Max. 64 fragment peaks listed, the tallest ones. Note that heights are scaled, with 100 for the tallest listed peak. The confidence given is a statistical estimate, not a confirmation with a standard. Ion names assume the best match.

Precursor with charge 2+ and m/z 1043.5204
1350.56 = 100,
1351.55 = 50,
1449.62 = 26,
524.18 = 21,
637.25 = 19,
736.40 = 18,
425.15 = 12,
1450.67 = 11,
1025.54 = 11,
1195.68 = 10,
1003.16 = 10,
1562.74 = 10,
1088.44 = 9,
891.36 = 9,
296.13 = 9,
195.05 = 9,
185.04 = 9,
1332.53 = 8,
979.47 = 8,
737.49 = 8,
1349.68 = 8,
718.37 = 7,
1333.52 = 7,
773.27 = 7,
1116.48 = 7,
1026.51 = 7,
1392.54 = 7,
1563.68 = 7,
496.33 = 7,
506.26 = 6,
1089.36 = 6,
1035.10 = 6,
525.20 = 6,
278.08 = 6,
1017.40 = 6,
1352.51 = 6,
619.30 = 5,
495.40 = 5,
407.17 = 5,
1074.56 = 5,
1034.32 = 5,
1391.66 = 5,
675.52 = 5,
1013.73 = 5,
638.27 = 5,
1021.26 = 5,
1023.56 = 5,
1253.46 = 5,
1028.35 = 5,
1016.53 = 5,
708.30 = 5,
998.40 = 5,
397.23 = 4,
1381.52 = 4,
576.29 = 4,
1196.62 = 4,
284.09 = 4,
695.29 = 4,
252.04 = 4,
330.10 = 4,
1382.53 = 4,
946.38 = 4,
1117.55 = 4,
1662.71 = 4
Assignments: 185.04: y1, 773.27: y6, 1116.48: y9, 1253.46: y10, 1350.56: y11, 1449.62: y12, 1562.74: y13, 946.38: y16^2+, 195.05: b2, 296.13: b3, 425.15: b4, 524.18: b5, 637.25: b6, 736.40: b7, 1563.68: b14, 1332.53: y11-18, 278.08: b3-18, 407.17: b4-18, 619.30: b6-18, 718.37: b7-18, 397.23: a4, 496.33: a5, 708.30: a7, 525.20: b5 13C, 638.27: b6 13C, 737.49: b7 13C, 1117.55: y9 13C, 1351.55: y11 13C, 1450.67: y12 13C
Best match: GHTEVIVPHLTESYNSHR(+10.01), firm
Modified residues: a heavy SILAC label on R18
Precursor error: -0.2 ppm
Intensity explained: 65%
Cleavages seen: 11 of 17
From protein: Ubiquitin-like modifier-activating enzyme 6 (UBA6, A0AVT1)
Location: 598-615
Organism: Homo sapiens
Neutral mass: 2085.026 Da

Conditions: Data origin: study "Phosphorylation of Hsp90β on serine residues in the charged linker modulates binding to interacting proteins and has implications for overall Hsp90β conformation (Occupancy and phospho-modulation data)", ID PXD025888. In terms of species, the sample is from Homo sapiens. MS/MS acquired on Orbitrap Fusion. Fragments were measured at unit resolution, so match them within 0.5 m/z.